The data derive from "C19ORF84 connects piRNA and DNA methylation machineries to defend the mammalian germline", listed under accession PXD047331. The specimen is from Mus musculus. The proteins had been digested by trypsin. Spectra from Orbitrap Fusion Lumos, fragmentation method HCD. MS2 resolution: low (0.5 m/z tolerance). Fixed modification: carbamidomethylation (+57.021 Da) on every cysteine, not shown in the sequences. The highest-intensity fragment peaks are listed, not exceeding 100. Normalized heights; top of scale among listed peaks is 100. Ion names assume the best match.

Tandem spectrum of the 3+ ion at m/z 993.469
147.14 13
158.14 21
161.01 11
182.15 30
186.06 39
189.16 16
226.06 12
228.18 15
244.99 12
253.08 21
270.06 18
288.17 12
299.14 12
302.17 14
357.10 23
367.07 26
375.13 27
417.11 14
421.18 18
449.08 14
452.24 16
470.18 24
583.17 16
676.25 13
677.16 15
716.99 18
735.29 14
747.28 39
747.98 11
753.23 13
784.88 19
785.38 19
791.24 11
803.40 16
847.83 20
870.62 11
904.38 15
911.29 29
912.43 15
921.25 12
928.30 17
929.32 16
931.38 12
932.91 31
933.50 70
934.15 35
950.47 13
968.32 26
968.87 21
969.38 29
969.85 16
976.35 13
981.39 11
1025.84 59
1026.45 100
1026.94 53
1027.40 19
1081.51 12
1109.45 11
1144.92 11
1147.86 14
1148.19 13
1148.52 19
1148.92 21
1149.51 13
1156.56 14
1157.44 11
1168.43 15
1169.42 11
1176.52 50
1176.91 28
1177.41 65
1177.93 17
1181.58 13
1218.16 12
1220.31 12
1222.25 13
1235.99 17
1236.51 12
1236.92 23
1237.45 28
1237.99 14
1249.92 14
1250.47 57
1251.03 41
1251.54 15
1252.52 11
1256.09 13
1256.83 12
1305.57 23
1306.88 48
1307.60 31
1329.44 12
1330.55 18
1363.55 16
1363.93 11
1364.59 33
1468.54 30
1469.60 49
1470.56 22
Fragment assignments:
- 182.15: y1 +Y
- 253.08: y2 +A
- 367.07: y3 +N
- 928.30: y8
- 189.16: b2 +ST
- 288.17: b3 +V
- 375.13: b4 +S
- 1081.51: b10
- 1168.43: b11 +S
- 1305.57: b12 +H
- 1468.54: b13 +Y
- 1026.45: b18++
- 1147.86: b20++ +PM[Oxidation]
- 1176.52: b21++ +G
- 1250.47: b22++ +F
- 1306.88: b23++ +L
- 1363.55: b24++ +N
- 911.29: y8-NH3
- 270.06: b3-H2O
- 357.10: b4-H2O
- 470.18: b5-H2O
- 583.17: b6-H2O
- 950.47: b9-H2O
- 161.01: a2
- 968.32: b9 or b17++
- 912.43: y8-NH3 isotope
- 1169.42: b11 isotope
Putative peptide: STVSILDDHISHYPQLEDPM[Oxidation]GFLNAY
Match confidence: 75%
Alternatives: STVSILDDHISHYP[Oxidation]QLEDPMGFLNAY [15%]; STVSILDDHISHYPQLEDP[Oxidation]MGFLNAY [5%]
The doubt is over which residue is modified.
Protein: Mesoderm-specific transcript protein (Mest, Q07646)
Taxon: Mus musculus